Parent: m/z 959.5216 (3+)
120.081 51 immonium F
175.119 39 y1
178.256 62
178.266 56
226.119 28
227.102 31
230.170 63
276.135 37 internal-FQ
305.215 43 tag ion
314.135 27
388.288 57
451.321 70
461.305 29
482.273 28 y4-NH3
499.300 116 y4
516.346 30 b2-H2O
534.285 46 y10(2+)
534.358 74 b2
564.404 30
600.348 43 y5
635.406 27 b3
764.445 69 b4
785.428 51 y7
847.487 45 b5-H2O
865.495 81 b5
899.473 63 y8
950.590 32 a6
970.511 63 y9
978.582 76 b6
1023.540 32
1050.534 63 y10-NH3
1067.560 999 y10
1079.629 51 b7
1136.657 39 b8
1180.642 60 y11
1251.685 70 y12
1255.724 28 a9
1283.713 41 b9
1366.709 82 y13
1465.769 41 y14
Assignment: TK[TMTpro]TETITGFQVDAIPANGQTPVQR
Certainty: confident, 99%
Chemical formula: C119[13C]7H207N33[15N]2O41
Calculated mass: 2875.5364 Da
Error: +2.3 ppm
Explained intensity: 84%
Cleavages seen: 19 of 23
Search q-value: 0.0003
Taxon: Mus musculus
Measured neutral mass: 2875.543 Da

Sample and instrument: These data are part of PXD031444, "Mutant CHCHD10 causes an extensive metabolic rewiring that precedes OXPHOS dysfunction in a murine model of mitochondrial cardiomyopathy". The sample was sourced from Mus musculus. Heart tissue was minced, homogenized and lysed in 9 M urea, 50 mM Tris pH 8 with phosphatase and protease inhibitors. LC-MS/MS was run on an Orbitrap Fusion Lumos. Experimental condition: material: heart. The sample was digested using trypsin. Spectra were acquired by HCD fragmentation; the instrument was Orbitrap Fusion Lumos.